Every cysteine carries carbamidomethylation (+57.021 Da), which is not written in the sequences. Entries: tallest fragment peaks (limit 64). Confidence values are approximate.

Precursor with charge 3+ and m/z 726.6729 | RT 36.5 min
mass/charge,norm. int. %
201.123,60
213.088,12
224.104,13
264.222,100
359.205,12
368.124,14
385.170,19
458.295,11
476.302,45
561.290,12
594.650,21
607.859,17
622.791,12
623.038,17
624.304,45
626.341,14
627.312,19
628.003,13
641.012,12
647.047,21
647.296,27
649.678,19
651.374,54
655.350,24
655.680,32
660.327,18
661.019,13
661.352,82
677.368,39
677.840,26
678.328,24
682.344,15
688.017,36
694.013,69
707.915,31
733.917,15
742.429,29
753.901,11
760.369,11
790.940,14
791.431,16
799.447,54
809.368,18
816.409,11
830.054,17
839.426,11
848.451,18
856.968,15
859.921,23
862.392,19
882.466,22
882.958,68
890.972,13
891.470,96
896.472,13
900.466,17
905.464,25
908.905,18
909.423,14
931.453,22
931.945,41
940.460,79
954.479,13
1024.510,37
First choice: TVS[+79.9663]DNS[+79.9663]LSNSR[+6.0201]GEGK[+4.0251]PDLK[+4.0251]
P(correct): 0.98
Alternatives: nothing close
Calculated monoisotopic mass: 2176.9950 Da
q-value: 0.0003
Protein match: Formin-binding protein 1 (FNBP1, Q96RU3)
Taxon: Homo sapiens
Neutral mass: 2176.997 Da
Annotation: 201.12 (b2); 264.22 (y2); 368.12 (b3); 385.17 (b4-H3PO4); 458.30 (y4-H2O); 476.30 (y4); 607.86 (y11²⁺); 651.37 (y12²⁺); 694.01 (precursor-H3PO4³⁺); 707.92 (y13²⁺); 742.43 (y14-H3PO4²⁺); 799.45 (y15-H3PO4²⁺); 839.43 (y15-H2O²⁺); 848.45 (y15²⁺); 856.97 (y16-H3PO4²⁺); 908.91 (b17-H3PO4²⁺); 940.46 (y17-H3PO4²⁺)

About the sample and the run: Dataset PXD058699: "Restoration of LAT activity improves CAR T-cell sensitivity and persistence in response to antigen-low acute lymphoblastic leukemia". Derived from Homo sapiens. Experimental condition: strain: Jurkat (CD22BBz CAR clone) co-incubated with NALM6; material: cells; time: 15 min co-incubation; extract: phosphopeptides (TiO2 and Fe-NTA enrichment); fraction: high pH fraction 5. Proteins were subjected to digestion with trypsin. Precursors were fragmented using HCD; instrument: Q Exactive HF-X.